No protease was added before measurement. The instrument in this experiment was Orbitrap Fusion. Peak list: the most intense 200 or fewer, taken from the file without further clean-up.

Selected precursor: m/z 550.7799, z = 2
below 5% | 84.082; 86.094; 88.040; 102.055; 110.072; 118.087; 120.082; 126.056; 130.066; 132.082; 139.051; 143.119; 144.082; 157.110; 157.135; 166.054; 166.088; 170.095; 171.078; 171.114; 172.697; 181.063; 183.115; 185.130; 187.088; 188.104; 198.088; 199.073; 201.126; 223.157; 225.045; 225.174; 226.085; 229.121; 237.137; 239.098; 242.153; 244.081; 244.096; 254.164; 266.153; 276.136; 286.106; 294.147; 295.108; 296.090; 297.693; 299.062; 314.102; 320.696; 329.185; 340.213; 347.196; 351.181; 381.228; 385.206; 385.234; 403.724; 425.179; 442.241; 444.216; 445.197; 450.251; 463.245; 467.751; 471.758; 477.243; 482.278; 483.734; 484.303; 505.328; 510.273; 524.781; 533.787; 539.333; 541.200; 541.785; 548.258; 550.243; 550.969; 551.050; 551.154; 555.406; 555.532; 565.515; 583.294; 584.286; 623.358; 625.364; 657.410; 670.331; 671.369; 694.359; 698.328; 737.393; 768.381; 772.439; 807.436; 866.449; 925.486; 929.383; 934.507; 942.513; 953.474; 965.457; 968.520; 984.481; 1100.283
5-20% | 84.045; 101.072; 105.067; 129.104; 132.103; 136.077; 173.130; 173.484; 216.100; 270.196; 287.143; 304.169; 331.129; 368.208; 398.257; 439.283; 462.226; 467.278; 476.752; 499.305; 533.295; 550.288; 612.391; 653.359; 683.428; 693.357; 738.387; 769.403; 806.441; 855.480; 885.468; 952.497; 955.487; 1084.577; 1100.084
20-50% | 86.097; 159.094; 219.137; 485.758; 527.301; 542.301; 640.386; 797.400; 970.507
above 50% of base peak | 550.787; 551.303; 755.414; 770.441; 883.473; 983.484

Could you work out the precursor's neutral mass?
The expression (m/z − 1.00728) × 2 evaluates to 1099.545 Da.

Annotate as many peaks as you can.
y1 = 118.087 | y2 = 304.169 | y6 = 770.441 | y7 = 885.468 | b2 = 216.100 | b3 = 331.129 | b5 = 584.286 | b6 = 698.328 | b7 = 797.400 | b8 = 983.484 | b2-H2O = 198.088 | b2-NH3 = 199.073 | b3-NH3 = 314.102 | b8-NH3++ = 483.734 | a2 = 188.104 | a6 = 670.331 | a7 = 769.403 | a8 = 955.487 | precursor-H2O++ = 541.785 | precursor++ = 550.787 | int(PRN) = 368.208 | int(PRNV) = 467.278 | int(PRNVW) = 653.359 | immonium Q-NH3 = 84.045 | immonium D = 88.040 | immonium Q = 101.072 | immonium W = 159.094 | b8 M+1 = 984.481

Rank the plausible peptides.
1) SQDPRNVWV | 99%
Looks chimeric with: RLQELDQSL, 2+, precursor 551.30. Ions: y1 = 132.103 | y2 = 219.137 | b2 = 270.196 | y3 = 347.196 | b3 = 398.257 | y4 = 462.226 | b4 = 527.301 | b5 = 640.386 | b6 = 755.414 | b7 = 883.473 | b8 = 970.507